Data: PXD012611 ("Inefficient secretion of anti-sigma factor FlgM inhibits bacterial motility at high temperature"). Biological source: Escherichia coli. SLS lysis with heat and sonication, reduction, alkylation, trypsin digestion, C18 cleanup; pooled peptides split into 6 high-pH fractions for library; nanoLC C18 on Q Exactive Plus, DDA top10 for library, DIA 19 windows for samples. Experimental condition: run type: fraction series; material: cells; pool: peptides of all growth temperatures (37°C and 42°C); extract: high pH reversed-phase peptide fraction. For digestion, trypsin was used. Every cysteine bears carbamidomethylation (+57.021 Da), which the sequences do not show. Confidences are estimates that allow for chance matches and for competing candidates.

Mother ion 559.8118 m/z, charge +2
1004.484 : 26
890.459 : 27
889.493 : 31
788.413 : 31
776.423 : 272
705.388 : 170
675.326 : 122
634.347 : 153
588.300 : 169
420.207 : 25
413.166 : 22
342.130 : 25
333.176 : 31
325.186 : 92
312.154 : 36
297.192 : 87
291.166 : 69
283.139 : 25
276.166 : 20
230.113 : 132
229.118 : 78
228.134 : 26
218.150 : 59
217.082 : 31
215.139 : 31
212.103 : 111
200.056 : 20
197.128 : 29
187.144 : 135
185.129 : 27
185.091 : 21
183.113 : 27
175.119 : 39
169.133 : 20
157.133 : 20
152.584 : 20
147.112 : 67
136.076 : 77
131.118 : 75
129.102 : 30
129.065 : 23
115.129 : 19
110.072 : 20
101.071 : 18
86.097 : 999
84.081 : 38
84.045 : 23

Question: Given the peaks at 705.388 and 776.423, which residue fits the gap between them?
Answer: Measured gap 71.035 versus residue mass 71.037: a match to alanine (A).

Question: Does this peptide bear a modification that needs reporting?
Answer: The answer is no.

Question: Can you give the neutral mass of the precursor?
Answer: Result 1117.609 Da; calc: (m/z − 1.00728) × 2.

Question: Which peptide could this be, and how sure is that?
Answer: GATIAAGTTVTR (confidence 99%)

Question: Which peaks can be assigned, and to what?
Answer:
ion	m/z
Imm-L/I	86.10
a2	101.07
b2	129.07
int. IA-CO	157.13
y1	175.12
int. IA	185.13
int. TI-CO	187.14
int. TI-H2O	197.13
b3-H2O	212.10
int. TI	215.14
b3	230.11
y2	276.17
b4-H2O	325.19
y6	634.35
y7	705.39
y8	776.42
Probable co-eluting peptide: LNTLSPAEGSK, 2+, precursor 558.80. Ions: y1 147.11, b2 228.13, y3 291.17, y4 420.21, y6 588.30, y7 675.33, y8 788.41